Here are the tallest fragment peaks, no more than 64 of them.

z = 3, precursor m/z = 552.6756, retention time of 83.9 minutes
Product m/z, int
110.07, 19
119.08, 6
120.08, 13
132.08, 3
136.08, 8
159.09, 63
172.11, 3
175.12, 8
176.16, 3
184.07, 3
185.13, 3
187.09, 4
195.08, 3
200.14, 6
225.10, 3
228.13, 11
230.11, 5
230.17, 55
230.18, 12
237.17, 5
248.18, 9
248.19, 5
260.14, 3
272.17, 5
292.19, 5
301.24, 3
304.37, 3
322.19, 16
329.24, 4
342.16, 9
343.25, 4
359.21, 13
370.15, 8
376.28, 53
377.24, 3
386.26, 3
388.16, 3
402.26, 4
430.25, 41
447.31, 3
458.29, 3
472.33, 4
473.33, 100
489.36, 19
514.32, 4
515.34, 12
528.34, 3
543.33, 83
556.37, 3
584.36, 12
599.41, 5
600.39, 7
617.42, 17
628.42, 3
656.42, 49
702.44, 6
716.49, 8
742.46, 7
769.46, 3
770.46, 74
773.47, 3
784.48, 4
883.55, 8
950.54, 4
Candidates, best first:
  (+229.16)-EAIINLATQPK(+229.16) (prob. 0.99)
Mods: a TMT 6/10/11-plex tag on the N-terminus and a TMT 6/10/11-plex tag on K11 | Elemental formula: C69[13C]8H132N16[15N]2O21 | Precursor error: +1.6 ppm | Matched intensity: 63% | Backbone bonds with an ion: 9 of 10 | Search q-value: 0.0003 | Taxon: Homo sapiens | Observed mass: 1655.005 Da | Order taken from the database: T8-Q9
Fragment matches: internal AI 185.13, internal IN-28 200.14, internal IN 228.13, internal TQ 230.11, whole tag 230.17, y2^2 237.17, b1 359.21, y1 376.28, a2 402.26, b2 430.25, y2 473.33, a3 515.34, b3 543.33, y3-17 584.36, a4 628.42, b4 656.42, y4 702.44, a5 742.46, b5 770.46, y5 773.47, b6 883.55

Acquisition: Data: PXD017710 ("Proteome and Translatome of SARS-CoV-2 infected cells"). The sample derives from Homo sapiens. Proteolysis was carried out with trypsin. Which instrument and fragmentation? Q Exactive HF and HCD.